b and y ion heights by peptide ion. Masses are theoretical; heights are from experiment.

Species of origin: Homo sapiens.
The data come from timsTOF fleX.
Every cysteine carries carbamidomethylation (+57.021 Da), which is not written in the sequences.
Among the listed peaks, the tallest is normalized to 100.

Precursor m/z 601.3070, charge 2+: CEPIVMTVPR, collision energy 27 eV
912.534 (100) y8, 599.286 (61) b5,
603.328 (58) y5, 290.081 (54) b2,
472.288 (54) y4, 272.172 (54) y2,
371.240 (47) y3, 930.442 (35) b8,
500.217 (35) b4, 815.481 (31) y7,
702.397 (29) y6, 831.374 (13) b7

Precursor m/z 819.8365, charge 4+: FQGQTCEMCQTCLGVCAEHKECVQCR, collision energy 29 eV
738.811 (100) y11^2, 816.856 (87) y13^2,
276.134 (86) b2, 873.398 (75) y14^2,
1067.966 (73) y17^2, 788.345 (72) y12^2,
953.413 (72) y15^2, 1003.937 (68) y16^2,
851.350 (58) y6, 1142.406 (52) b9,
562.262 (51) b5, 851.335 (51) b7,
722.293 (48) b6, 722.307 (48) y5,
982.376 (48) b8, 1358.031 (47) b22^2,
1278.023 (22) y20^2, 1147.981 (9) y18^2

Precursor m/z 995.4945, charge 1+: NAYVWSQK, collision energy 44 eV
548.283 (100) y4, 362.203 (99) y3,
448.219 (99) b4, 349.151 (81) b3,
849.389 (78) b7, 647.351 (64) y5,
721.330 (64) b6

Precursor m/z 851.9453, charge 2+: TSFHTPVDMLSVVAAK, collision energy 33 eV
574.262 (100) b5, 687.440 (96) y7,
289.187 (55) y3, 487.324 (51) y5,
574.356 (50) y6, 1315.635 (42) b12,
1230.676 (38) y12, 1129.629 (21) y11,
818.480 (19) y8

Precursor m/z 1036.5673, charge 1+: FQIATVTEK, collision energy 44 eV
648.356 (100) y6, 377.203 (83) y3,
460.255 (72) b4, 577.319 (58) y5,
660.372 (57) b6, 476.271 (54) y4,
890.462 (39) b8

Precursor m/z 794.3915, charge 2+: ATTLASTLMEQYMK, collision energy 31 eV
458.261 (100) b5, 545.293 (79) b6,
387.224 (50) b4, 698.318 (47) y5,
942.442 (47) y7, 1147.566 (40) b11,
441.217 (38) y3, 569.275 (38) y4,
829.358 (35) y6, 1130.522 (34) y9,
759.425 (31) b8, 890.465 (30) b9,
1019.508 (29) b10, 1201.559 (26) y10,
646.341 (25) b7, 1043.490 (20) y8,
1310.630 (18) b12, 1314.643 (11) y11,
1441.670 (6) b13

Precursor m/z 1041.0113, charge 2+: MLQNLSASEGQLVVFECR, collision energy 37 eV
974.461 (100) b9, 464.192 (77) y3,
758.387 (73) b7, 611.261 (39) y4,
1481.705 (39) y13, 845.419 (30) b8

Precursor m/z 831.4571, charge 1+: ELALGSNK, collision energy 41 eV
685.352 (100) b7, 314.171 (72) b3,
518.293 (63) y5, 405.209 (58) y4,
427.255 (50) b4, 702.414 (48) y7,
484.277 (43) b5, 348.188 (39) y3,
589.330 (33) y6, 571.309 (25) b6

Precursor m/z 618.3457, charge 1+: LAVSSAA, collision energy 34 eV
434.225 (100) y5, 371.229 (97) b4,
529.298 (89) b6, 284.197 (62) b3,
458.261 (62) b5, 505.262 (47) y6,
335.156 (45) y4

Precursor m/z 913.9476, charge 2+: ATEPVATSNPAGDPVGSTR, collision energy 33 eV
498.256 (100) b5, 616.341 (82) y6,
1039.505 (72) b11, 569.293 (68) b6,
670.341 (67) b7, 871.416 (67) b9,
757.373 (63) b8, 731.368 (60) y7,
1329.639 (52) y14, 956.480 (48) y10,
1211.554 (41) b13, 788.390 (40) y8,
968.468 (32) b10, 1525.760 (31) y16,
1157.555 (23) y12, 1258.602 (11) y13